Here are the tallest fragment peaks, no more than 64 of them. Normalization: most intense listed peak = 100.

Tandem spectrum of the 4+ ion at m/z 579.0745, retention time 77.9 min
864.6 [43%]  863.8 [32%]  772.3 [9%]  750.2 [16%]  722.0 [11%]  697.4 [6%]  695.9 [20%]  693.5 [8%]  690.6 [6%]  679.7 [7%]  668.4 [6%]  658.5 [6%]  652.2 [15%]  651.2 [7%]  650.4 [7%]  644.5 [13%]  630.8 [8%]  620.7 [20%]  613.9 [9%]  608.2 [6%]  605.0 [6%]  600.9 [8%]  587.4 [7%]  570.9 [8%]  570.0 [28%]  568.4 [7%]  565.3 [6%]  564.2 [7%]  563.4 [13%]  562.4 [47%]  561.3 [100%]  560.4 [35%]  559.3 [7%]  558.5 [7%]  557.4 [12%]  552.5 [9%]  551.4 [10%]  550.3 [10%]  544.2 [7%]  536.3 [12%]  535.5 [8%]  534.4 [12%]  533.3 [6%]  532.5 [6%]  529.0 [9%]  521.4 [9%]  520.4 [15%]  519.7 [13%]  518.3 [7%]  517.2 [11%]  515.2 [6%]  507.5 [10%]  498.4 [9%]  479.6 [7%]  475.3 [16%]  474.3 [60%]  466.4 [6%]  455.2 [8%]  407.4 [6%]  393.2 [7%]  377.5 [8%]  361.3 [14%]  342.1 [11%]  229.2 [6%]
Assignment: DIILLEKDLM[+15.9949]VLEQGIIEGR [99%]
Error: +1.2 ppm
Bond coverage: 12 of 19
Observed mass: 2312.269 Da
Termini: one end was not made by the enzyme
Explained peaks:
864.6 [43%][none]  863.8 [32%][b15++]  772.3 [9%][y7]  750.2 [16%][none]  722.0 [11%][none]  697.4 [6%][b6]  695.9 [20%][none]  693.5 [8%][none]  690.6 [6%][none]  679.7 [7%][none]  668.4 [6%][none]  658.5 [6%][none]  652.2 [15%][none]  651.2 [7%][none]  650.4 [7%][none]  644.5 [13%][y6]  630.8 [8%][y11++]  620.7 [20%][y16+++]  613.9 [9%][none]  608.2 [6%][none]  605.0 [6%][none]  600.9 [8%][b10++]  587.4 [7%][y5]  570.9 [8%][none]  570.0 [28%][none]  568.4 [7%][b5]  565.3 [6%][none]  564.2 [7%][none]  563.4 [13%][none]  562.4 [47%][none]  561.3 [100%][none]  560.4 [35%][none]  559.3 [7%][none]  558.5 [7%][none]  557.4 [12%][y10++]  552.5 [9%][none]  551.4 [10%][none]  550.3 [10%][b5-H2O]  544.2 [7%][none]  536.3 [12%][none]  535.5 [8%][none]  534.4 [12%][none]  533.3 [6%][none]  532.5 [6%][none]  529.0 [9%][none]  521.4 [9%][none]  520.4 [15%][none]  519.7 [13%][none]  518.3 [7%][none]  517.2 [11%][none]  515.2 [6%][none]  507.5 [10%][none]  498.4 [9%][none]  479.6 [7%][none]  475.3 [16%][y4 iso1]  474.3 [60%][y4]  466.4 [6%][none]  455.2 [8%][b4]  407.4 [6%][none]  393.2 [7%][none]  377.5 [8%][none]  361.3 [14%][y3]  342.1 [11%][b3]  229.2 [6%][b2]

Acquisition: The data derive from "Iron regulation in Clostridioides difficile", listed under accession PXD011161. This one is from Clostridioides difficile 050-P50-2011. The sample: material: cells (cytoplasmic proteome); genotype: wild type; treatment: low iron; dose: 0.2 µM iron; time: exponential growth phase; medium: Clostridium difficile minimal medium (CDMM). Proteolytic enzyme: trypsin. The instrument in this experiment was LTQ Orbitrap Elite; ions were fragmented by CID. The fragment scans are low resolution (about ±0.5 m/z).